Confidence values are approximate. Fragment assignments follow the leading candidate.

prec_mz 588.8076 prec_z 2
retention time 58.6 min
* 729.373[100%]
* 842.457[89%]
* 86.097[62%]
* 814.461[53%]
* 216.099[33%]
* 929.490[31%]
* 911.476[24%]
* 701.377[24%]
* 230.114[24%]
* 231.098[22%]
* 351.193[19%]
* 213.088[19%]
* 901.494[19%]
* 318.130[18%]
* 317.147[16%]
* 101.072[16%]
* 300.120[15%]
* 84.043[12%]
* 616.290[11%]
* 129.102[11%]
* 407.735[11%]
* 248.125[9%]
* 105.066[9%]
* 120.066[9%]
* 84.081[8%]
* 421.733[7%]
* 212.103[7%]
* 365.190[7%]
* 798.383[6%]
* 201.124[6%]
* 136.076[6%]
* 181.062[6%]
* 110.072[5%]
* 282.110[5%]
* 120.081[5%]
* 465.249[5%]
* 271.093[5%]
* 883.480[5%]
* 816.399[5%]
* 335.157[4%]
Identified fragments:
* 120.066 = y1 +T
* 248.125 = y2 +Q
* 335.157 = y3 +S
* 616.290 = b6
* 729.373 = b7 +L
* 365.190 = b7^2
* 842.457 = b8 +L
* 421.733 = b8^2
* 929.490 = b9 +S
* 465.249 = b9^2
* 230.114 = y2-H2O
* 231.098 = y2-NH3
* 317.147 = y3-H2O
* 318.130 = y3-NH3
* 911.476 = b9-H2O
* 701.377 = a7
* 814.461 = a8
* 901.494 = a9
* 201.124 = int. LS
* 216.099 = int. SQ
* 84.043 = Imm-Q-NH3
* 86.097 = Imm-L/I
* 101.072 = Imm-Q
Match: SPRMSGLLSQT
Match probability: 0.99
Other contenders: none
Modified residues: none | Elemental formula: C48H85N15O17S | Theoretical neutral mass: 1175.5969 Da | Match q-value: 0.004 | Observed mass: 1175.601 Da

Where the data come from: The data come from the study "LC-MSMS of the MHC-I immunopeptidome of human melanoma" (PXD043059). The sample comes from Homo sapiens. Recorded for this sample: extract: MHC class I immunoprecipitated peptides. Enzyme: none (no digestion step). Note that the instrument was orbitrap.